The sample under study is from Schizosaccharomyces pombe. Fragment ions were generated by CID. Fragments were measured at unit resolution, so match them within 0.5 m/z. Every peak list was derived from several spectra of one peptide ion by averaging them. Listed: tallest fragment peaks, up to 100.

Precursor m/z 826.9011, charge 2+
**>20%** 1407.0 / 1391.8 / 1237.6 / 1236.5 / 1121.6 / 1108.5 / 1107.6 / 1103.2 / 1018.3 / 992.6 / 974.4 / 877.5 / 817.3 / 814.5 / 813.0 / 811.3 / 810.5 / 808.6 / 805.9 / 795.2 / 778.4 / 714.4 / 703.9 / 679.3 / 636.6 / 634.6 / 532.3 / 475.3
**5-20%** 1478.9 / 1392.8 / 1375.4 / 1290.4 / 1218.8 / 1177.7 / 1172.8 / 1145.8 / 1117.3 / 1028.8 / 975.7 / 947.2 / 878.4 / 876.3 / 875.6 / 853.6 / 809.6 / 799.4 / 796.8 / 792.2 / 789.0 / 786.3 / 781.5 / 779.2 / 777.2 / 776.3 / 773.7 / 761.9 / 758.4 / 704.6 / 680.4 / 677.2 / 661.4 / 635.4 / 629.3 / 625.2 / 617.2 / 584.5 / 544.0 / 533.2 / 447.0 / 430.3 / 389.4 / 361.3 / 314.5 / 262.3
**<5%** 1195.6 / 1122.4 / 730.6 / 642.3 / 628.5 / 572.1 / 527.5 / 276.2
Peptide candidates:
1) VFGLEDDVVM(ox)GNVSR, 99%
PTMs: oxidation on M10 | Share of listed intensity explained: 47% | Bonds covered: 12 of 14 | Protein: Mediator of RNA polymerase II transcription subunit 19 (med19, Q9Y7N2) | Residues: 111-125 | Taxon: Schizosaccharomyces pombe | Order not shown by the fragments: V1-F2, G3-L4
Peaks accounted for: 262.3 [y2] | 361.3 [y3] | 475.3 [y4] | 532.3 [y5] | 679.3 [y6] | 778.4 [y7] | 877.5 [y8] | 992.6 [y9] | 1107.6 [y10] | 1236.5 [y11] | 703.9 [y13²⁺] | 661.4 [b6] | 776.3 [b7] | 875.6 [b8] | 974.4 [b9] | 1121.6 [b10] | 1391.8 [b13] | 1478.9 [b14] | 758.4 [b7-H2O] | 276.2 [a3] | 533.2 [y5+i] | 680.4 [y6+i] | 878.4 [y8+i] | 1108.5 [y10+i] | 1122.4 [b10+i] | 1237.6 [y11+i] | 1392.8 [b13+i]